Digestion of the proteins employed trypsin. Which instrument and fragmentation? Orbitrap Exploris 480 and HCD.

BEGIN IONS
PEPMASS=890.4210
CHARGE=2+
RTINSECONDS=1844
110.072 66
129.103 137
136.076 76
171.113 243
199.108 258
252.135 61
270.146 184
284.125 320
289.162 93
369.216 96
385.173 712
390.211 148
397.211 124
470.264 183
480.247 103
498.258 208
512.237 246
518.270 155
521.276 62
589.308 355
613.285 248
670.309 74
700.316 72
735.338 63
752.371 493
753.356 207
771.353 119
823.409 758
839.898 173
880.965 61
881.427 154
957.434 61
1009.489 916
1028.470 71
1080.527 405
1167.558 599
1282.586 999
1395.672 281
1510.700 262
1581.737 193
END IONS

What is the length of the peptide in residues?
The peptide is 17 residues long.

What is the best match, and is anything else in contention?
TPADIDSAWAYAQTGGR, probability 99%

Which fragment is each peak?
289.16 → y3
390.21 → y4
518.27 → y5
589.31 → y6
752.37 → y7
823.41 → y8
1009.49 → y9
1080.53 → y10
1167.56 → y11
1282.59 → y12
1395.67 → y13
1510.70 → y14
1581.74 → y15
839.90 → y16^2
199.11 → b2
270.15 → b3
385.17 → b4
498.26 → b5
613.29 → b6
700.32 → b7
771.35 → b8
957.43 → b9
1028.47 → b10
735.34 → y7-17
252.14 → b3-18
480.25 → b5-18
171.11 → a2
470.26 → a5
284.13 → internal PAD
397.21 → internal PADI
512.24 → internal PADID
136.08 → imm Y

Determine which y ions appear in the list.
y3, y4, y5, y6, y7, y8, y9, y10, y11, y12, y13, y14, y15 and y16.

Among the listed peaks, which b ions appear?
b2, b3, b4, b5, b6, b7, b8, b9 and b10.

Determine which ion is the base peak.
The signal at m/z 1282.586 is annotated y12: the last 12 residues (DSAWAYAQTGGR), charge 1+.